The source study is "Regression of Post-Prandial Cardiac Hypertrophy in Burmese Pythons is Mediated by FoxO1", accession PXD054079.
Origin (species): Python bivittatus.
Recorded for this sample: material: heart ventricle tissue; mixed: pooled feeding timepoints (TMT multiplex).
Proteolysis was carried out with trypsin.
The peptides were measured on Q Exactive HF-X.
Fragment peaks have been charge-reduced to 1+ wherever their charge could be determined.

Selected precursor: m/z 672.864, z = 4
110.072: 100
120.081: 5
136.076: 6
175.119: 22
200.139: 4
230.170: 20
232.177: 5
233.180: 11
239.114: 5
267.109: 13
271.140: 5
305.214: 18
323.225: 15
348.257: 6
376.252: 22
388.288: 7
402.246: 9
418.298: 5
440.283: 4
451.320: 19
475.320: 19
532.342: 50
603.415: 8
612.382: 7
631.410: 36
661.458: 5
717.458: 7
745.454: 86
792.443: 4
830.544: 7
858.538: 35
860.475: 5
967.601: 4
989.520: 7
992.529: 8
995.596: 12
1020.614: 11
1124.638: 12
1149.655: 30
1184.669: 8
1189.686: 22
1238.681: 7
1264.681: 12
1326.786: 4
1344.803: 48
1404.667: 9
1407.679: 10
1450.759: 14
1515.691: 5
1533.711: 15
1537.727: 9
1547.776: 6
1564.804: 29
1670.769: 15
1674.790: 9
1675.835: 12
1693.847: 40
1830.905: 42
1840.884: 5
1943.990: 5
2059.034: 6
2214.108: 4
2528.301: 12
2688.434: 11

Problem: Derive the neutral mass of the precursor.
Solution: (m/z − 1.00728) × 4 = 2687.427 Da.

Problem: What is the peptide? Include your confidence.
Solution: [TMTpro]-AVGVNIHENWDEGK[TMTpro]ENIR
Certainty: almost certain

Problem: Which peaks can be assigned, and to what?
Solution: 110.072 [immonium H], 175.119 [y1], 239.114 [internal HE-CO], 267.109 [internal HE], 271.140 [internal GVN], 305.214 [whole tag], 348.257 [a1], 376.252 [b1], 402.246 [y3], 475.320 [b2], 532.342 [b3], 603.415 [a4], 631.410 [b4], 717.458 [a5], 745.454 [b5], 830.544 [a6], 858.538 [b6], 967.601 [a7], 995.596 [b7], 1020.614 [y6], 1124.638 [b8], 1149.655 [y7], 1238.681 [b9], 1264.681 [y8], 1450.759 [y9], 1547.776 [y10-NH3], 1564.804 [y10], 1675.835 [y11-H2O], 1693.847 [y11], 1830.905 [y12], 1943.990 [y13], 2214.108 [y16], 2688.434 [p]

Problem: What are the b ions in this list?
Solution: b1, b2, b3, b4, b5, b6, b7, b8 and b9.

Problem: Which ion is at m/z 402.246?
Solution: You are looking at y3 at m/z 402.246, which corresponds to the last 3 residues (NIR), charge 1+.